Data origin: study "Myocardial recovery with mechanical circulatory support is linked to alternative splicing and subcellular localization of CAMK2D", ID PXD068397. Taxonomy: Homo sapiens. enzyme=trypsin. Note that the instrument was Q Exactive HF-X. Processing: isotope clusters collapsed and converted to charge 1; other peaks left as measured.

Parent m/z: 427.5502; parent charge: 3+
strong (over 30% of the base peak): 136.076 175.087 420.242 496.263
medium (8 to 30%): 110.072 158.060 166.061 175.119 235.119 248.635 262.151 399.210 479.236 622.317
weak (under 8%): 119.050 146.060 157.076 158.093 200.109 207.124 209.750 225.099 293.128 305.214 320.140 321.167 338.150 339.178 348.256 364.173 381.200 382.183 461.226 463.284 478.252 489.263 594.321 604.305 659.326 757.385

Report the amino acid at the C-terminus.
Arginine (R).

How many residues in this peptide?
7 residues.

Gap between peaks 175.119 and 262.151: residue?
A gap of 87.032 fits serine (S), residue mass 87.032.

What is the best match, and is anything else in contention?
[TMTpro]-DW[Oxidation]YPHSR
Match probability: 90%
Also possible: none found

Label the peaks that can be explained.
175.119 -> y1; 262.151 -> y2; 399.210 -> y3; 200.109 -> y3++; 496.263 -> y4; 248.635 -> y4++; 659.326 -> y5; 420.242 -> b1; 622.317 -> b2; 158.093 -> y1-NH3; 381.200 -> y3-H2O; 382.183 -> y3-NH3; 478.252 -> y4-H2O; 479.236 -> y4-NH3; 604.305 -> b2-H2O; 594.321 -> a2; 757.385 -> a3; 207.124 -> internal PH-CO; 225.099 -> internal HS; 235.119 -> internal PH; 110.072 -> imm H; 136.076 -> imm Y; 305.214 -> tag ion

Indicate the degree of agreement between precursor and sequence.
The deviation from the calculated m/z of 427.5496 is +1.4 ppm.